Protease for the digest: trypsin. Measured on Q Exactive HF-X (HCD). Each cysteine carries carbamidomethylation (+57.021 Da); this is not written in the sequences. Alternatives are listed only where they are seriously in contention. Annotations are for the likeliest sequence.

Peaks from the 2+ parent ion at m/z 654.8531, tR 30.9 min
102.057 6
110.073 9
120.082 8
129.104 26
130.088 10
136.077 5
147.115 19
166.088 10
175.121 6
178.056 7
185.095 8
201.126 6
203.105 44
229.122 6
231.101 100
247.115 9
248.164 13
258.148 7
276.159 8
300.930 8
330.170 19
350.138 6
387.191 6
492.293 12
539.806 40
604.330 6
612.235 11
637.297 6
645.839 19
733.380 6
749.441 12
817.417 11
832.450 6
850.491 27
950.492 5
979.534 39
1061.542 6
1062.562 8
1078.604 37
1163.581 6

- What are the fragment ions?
  102.06 = imm E, 120.08 = imm F, 129.10 = y1-H2O+, 130.09 = y1-NH3+, 147.12 = y1+, 201.13 = int(EV-CO), 203.11 = a2+, 229.12 = int(EV), 231.10 = b2+, 248.16 = y2+, 330.17 = b3+, 492.29 = y4+, 539.81 = y9++, 604.33 = y10++, 749.44 = y6+, 817.42 = b7+, 850.49 = y7+, 979.53 = y8+, 1061.54 = b9+, 1078.60 = y9+

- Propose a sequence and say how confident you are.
  1) TEVETTRPFTK, confident

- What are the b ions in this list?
  b2, b3, b7 and b9.